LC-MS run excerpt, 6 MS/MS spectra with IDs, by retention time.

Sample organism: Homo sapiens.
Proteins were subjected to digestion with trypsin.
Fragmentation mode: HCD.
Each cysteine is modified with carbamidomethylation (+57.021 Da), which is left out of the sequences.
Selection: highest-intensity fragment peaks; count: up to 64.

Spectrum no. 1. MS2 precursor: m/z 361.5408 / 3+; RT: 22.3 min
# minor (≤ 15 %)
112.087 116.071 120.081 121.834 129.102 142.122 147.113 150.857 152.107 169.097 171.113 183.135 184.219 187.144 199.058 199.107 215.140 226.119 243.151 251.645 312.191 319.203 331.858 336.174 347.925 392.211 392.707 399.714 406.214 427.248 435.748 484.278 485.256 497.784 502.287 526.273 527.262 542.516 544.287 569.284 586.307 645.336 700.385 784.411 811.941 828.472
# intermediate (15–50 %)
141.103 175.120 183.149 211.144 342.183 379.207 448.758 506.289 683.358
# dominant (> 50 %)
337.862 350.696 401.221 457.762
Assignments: 175.120 y1, 502.287 y4, 251.645 y4 2+, 700.385 y6, 350.696 y6 2+, 401.221 y7 2+, 457.762 y8 2+, 506.289 y9 2+, 337.862 y9 3+, 169.097 b2, 485.256 y4-NH3, 586.307 y5-NH3, 683.358 y6-NH3, 342.183 y6-NH3 2+, 784.411 y7-NH3, 392.211 y7-H2O 2+, 392.707 y7-NH3 2+, 448.758 y8-H2O 2+, 141.103 a2, 171.113 int(TP-CO), 183.149 int(PL-CO), 187.144 int(LT-CO), 199.107 int(TP), 211.144 int(PL), 215.140 int(LT), 312.191 int(PLT), 526.273 int(PTGNR), 112.087 immonium R-NH3
Proposed peptide: APLTPTGNRR
Chance of being right: 99%
Intensity explained: 79%
Cleavages seen: 6 of 9
From protein: Transcription factor 19 (TCF19, Q9Y242)
Protein positions: 260-269
Neutral mass: 1081.601 Da
Stretches of unproven order: P5-T6, G7-R9

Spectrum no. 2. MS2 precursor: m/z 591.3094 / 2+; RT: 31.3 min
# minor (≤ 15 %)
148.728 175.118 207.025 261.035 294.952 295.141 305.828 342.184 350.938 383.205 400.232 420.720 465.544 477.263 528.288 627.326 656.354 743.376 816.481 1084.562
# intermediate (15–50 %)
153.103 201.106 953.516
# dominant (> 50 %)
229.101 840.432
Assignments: 175.118 y1, 400.232 y3, 528.288 y5, 656.354 y6, 743.376 y7, 840.432 y8, 420.720 y8 2+, 953.516 y9, 477.263 y9 2+, 1084.562 y10, 229.101 b2, 342.184 b3, 383.205 y3-NH3, 201.106 a2
Proposed peptide: PMLPSQGAPQR
Chance of being right: 99%
Intensity explained: 89%
Cleavages seen: 8 of 10
From protein: Transcription factor 19 (TCF19, Q9Y242)
Protein positions: 151-161
Neutral mass: 1180.604 Da
Stretches of unproven order: G7-A8, P9-Q10

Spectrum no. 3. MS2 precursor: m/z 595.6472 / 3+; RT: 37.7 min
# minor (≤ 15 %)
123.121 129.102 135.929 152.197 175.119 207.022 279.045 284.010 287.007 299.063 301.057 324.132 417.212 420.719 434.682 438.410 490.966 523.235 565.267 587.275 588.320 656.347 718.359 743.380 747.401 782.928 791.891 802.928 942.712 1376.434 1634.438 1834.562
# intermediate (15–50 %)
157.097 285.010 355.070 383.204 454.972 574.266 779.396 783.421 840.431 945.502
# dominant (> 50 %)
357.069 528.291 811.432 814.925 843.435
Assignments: 175.119 y1, 528.291 y5, 656.347 y6, 743.380 y7, 840.431 y8, 420.719 y8 2+, 779.396 y14 2+, 814.925 y15 2+, 843.435 y16 2+, 157.097 b2, 588.320 b6, 945.502 b9, 383.204 y3-NH3, 747.401 y14-CH4SO 2+, 811.432 y16-CH4SO 2+, 129.102 a2
Proposed peptide: VGAGFRPM[Oxidation]LPSQGAPQR
Chance of being right: 99%
Intensity explained: 55%
Cleavages seen: 9 of 16
From protein: Transcription factor 19 (TCF19, Q9Y242)
Protein positions: 145-161
Neutral mass: 1783.920 Da
Stretches of unproven order: G4-R6, P7-L9, G13-Q16

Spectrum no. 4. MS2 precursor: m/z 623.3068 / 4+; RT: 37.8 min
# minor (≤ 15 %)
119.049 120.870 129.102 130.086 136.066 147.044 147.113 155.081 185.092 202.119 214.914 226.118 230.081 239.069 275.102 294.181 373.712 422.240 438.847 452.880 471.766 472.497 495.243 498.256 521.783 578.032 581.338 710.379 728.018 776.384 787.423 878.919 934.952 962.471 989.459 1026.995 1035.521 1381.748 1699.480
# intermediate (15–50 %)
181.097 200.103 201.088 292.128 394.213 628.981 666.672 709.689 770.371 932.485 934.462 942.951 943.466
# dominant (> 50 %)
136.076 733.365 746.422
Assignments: 147.113 y1, 202.119 y3 2+, 787.423 y6, 394.213 y6 2+, 495.243 y8 2+, 942.951 y16 2+, 628.981 y16 3+, 666.672 y17 3+, 709.689 y18 3+, 733.365 y19 3+, 292.128 b2, 129.102 y1-H2O, 130.086 y1-NH3, 934.462 y16-NH3 2+, 275.102 b2-NH3, 200.103 int(QA), 201.088 int(AE), 581.338 int(PDRLV), 136.076 immonium Y
Proposed peptide: YQAEIPDRLVEGESDNRNQQK at M+1
Chance of being right: 90%
Intensity explained: 55%
Cleavages seen: 8 of 20
From protein: Metastasis-associated protein MTA2 (MTA2, O94776)
Protein positions: 153-173
Neutral mass: 2489.198 Da (M+1 peak)
Stretches of unproven order: Y1-Q2, P6-E13, S14-D15, N16-N18

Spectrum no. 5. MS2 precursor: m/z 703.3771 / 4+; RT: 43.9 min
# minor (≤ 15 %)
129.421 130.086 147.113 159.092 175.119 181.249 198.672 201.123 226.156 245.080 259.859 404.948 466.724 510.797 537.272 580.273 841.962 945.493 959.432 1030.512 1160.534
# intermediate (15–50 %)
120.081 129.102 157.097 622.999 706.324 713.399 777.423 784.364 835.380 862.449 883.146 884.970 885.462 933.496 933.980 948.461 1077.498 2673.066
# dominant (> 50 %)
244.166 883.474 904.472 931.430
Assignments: 147.113 y1, 244.166 y2, 713.399 y13 2+, 777.423 y15 2+, 884.970 y17 2+, 933.496 y18 2+, 885.462 y25 3+, 904.472 y26 3+, 157.097 b2, 945.493 b9, 130.086 y1-NH3, 226.156 y2-H2O, 129.102 a2, 201.123 int(LS), 120.081 immonium F
Proposed peptide: VGAGFRPM[Oxidation]LPSQGAPQRPLSTFSPAPK
Chance of being right: 90%
Intensity explained: 45%
Cleavages seen: 8 of 26
From protein: Transcription factor 19 (TCF19, Q9Y242)
Protein positions: 145-171
Neutral mass: 2809.479 Da
Stretches of unproven order: A3-L9, S11-Q12, G13-A14, P15-A25

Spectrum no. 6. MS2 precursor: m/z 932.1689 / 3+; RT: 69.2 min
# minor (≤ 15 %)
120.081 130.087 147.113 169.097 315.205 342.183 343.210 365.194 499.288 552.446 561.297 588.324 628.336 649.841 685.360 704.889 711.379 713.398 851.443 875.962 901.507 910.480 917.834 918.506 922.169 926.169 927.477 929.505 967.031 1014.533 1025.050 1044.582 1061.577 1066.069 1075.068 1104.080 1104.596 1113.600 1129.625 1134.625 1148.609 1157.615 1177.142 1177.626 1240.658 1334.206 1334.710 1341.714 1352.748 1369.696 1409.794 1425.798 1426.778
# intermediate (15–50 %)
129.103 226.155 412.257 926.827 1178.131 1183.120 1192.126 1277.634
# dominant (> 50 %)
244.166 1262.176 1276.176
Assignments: 147.113 y1, 244.166 y2, 315.205 y3, 412.257 y4, 499.288 y5, 1044.582 y10, 1425.798 y13, 713.398 y13 2+, 1104.080 y21 2+, 588.324 b6, 929.505 b9, 1113.600 b11, 649.841 b13 2+, 1369.696 b14, 685.360 b14 2+, 875.962 b17 2+, 1075.068 b21 2+, 1148.609 b22 2+, 1192.126 b23 2+, 1240.658 b24 2+, 1276.176 b25 2+, 130.087 y1-NH3, 226.155 y2-H2O, 628.336 y6-H2O, 365.194 y7-H2O 2+, 704.889 y13-NH3 2+, 1066.069 b21-H2O 2+, 1183.120 b23-H2O 2+, 129.103 a2, 901.507 a9, 1341.714 a14, 926.169 precursor-H2O 3+, 169.097 int(AP), 342.183 int(PML), 120.081 immonium F
Proposed peptide: VGAGFRPMLPSQGAPQRPLSTFSPAPK
Chance of being right: 90%
Intensity explained: 72%
Cleavages seen: 12 of 26
From protein: Transcription factor 19 (TCF19, Q9Y242)
Protein positions: 145-171
Neutral mass: 2793.485 Da
Stretches of unproven order: V1-R6, P7-L9, P10-S11, Q12-G13, P15-R17, P18-T21